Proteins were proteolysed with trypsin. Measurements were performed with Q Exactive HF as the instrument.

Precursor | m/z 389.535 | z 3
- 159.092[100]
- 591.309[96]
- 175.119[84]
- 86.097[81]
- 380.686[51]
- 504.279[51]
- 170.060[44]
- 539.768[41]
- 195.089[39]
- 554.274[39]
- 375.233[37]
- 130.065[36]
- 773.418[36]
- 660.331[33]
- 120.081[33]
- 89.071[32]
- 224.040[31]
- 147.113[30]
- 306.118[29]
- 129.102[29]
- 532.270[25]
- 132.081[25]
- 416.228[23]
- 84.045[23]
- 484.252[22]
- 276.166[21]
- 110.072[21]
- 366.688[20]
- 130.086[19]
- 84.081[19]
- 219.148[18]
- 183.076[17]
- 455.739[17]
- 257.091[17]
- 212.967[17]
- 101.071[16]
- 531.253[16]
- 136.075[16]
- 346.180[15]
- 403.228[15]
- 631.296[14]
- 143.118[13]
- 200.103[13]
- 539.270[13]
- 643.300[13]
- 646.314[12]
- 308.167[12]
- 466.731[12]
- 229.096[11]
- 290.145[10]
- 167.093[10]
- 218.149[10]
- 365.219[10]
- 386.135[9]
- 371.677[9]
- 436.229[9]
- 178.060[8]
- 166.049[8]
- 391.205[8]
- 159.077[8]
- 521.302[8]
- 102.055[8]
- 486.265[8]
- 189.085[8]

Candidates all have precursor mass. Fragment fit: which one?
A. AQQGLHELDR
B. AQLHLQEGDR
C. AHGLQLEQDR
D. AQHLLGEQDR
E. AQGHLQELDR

Candidate E, AQGHLQELDR. Tally of matched b and y ions: 6 for A, 4 for B, 3 for C, 4 for D and 9 for E.

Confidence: high
Ion assignments:
- y1+, 175.12
- imm(L/I), 86.10
- y9-NH3++, 539.77
- y6+, 773.42
- y5+, 660.33
- y4+, 532.27
- imm(E-H2O), 84.05
- y8++, 484.25
- imm(H), 110.07
- b2-NH3+, 183.08
- y7++, 455.74
- imm(Q), 101.07
- y3+, 403.23
- b2+, 200.10
- y9-H2O++, 539.27
- y5-NH3+, 643.30
- y2+, 290.15
- int. QGHL, 436.23
- imm(E), 102.06
- b4-NH3++, 189.09